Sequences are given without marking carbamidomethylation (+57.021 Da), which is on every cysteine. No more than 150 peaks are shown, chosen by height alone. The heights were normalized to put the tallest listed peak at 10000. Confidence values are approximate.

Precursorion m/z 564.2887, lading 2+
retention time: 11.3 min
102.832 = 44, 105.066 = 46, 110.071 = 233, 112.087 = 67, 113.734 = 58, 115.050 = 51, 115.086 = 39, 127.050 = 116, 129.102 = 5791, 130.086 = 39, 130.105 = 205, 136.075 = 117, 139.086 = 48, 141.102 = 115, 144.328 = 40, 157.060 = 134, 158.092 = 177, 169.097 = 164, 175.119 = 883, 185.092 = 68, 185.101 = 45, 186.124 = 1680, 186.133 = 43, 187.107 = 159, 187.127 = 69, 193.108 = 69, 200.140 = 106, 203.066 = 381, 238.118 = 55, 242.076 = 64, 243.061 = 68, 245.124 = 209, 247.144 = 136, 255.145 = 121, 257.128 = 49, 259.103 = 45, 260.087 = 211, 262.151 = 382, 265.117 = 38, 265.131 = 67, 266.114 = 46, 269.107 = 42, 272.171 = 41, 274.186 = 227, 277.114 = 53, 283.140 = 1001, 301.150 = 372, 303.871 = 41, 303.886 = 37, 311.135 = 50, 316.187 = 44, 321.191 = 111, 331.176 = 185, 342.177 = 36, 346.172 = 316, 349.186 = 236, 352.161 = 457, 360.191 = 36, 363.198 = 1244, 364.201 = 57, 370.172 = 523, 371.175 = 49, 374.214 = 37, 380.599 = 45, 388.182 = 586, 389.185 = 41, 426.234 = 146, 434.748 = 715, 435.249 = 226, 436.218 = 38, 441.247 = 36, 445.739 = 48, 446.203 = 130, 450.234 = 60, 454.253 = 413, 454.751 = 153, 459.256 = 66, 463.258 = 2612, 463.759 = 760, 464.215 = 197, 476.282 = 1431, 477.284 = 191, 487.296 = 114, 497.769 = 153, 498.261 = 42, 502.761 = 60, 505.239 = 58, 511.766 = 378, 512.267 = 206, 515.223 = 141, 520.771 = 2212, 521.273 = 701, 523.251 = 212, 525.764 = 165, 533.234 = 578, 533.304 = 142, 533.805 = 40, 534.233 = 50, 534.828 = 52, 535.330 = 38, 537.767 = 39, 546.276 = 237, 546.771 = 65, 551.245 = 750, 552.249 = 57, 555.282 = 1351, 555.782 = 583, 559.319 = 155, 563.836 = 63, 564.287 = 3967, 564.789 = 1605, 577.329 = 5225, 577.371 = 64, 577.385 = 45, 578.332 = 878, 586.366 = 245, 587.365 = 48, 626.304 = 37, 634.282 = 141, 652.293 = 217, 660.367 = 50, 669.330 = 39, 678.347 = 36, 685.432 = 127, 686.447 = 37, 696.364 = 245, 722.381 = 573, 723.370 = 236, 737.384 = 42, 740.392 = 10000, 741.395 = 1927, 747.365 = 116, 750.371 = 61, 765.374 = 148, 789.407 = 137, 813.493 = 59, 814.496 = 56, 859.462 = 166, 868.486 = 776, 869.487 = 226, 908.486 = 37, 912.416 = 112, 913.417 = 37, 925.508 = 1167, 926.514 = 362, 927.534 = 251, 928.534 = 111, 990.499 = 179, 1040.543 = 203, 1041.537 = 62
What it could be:
  SN[+0.9840]GKYTITSR (prob. 99%)
Theoretical neutral mass: 1126.5619 Da
Explained intensity: 78%
Backbone bonds with an ion: 9 of 9
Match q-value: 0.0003
Protein's organism: Homo sapiens
Labelled peaks: 112.087: imm R-NH3 | 136.075: imm Y | 158.092: y1-NH3 | 175.119: y1 | 186.124: int(GK) | 187.127: int(GK) 13C | 203.066: b2 | 242.076: b3-H2O | 243.061: b3-NH3 | 245.124: y2-NH3 | 260.087: b3 | 262.151: y2 | 265.117: int(YT) | 301.150: int(N[+0.9840]GK) | 316.187: int(TIT) | 346.172: y3-NH3 | 349.186: int(GKY) | 363.198: y3 | 364.201: y3 13C | 370.172: b4-H2O | 371.175: b4-H2O 13C | 388.182: b4 | 389.185: b4 13C | 426.234: y7-NH3^2 | 434.748: y7^2 | 435.249: y7^2 13C | 450.234: int(GKYT) | 454.253: y8-H2O^2 | 454.751: y8-H2O^2 13C | 459.256: y4-NH3 | 463.258: y8^2 | 463.759: y8^2 13C | 464.215: int(N[+0.9840]GKY) | 476.282: y4 | 477.284: y4 13C | 511.766: y9-H2O^2 | 512.267: y9-H2O^2 13C | 520.771: y9^2 | 521.273: y9^2 13C | 523.251: a5 | 533.234: b5-H2O | 534.233: b5-H2O 13C | 551.245: b5 | 552.249: b5 13C | 555.282: parent-H2O^2 | 555.782: parent-H2O^2 13C | 559.319: y5-H2O | 564.287: parent^2 | 564.789: parent^2 13C | 577.329: y5 | 578.332: y5 13C | 634.282: b6-H2O | 652.293: b6 | 722.381: y6-H2O | 723.370: y6-NH3 | 737.384: a7 | 740.392: y6 | 741.395: y6 13C | 747.365: b7-H2O | 765.374: b7 | 868.486: y7 | 869.487: y7 13C | 908.486: y8-NH3 | 925.508: y8 | 926.514: y8 13C | 1040.543: y9

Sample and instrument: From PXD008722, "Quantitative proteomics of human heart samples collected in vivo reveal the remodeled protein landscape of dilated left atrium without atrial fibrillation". Species sampled: Homo sapiens. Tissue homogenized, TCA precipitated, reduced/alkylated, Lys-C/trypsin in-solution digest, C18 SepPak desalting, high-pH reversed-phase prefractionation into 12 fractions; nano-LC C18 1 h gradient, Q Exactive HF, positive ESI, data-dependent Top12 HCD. Recorded for this sample: material: right atrium biopsy; clinical group: mitral valve regurgitation; fraction: 8. Digest: trypsin. Ion dissociation was performed by HCD.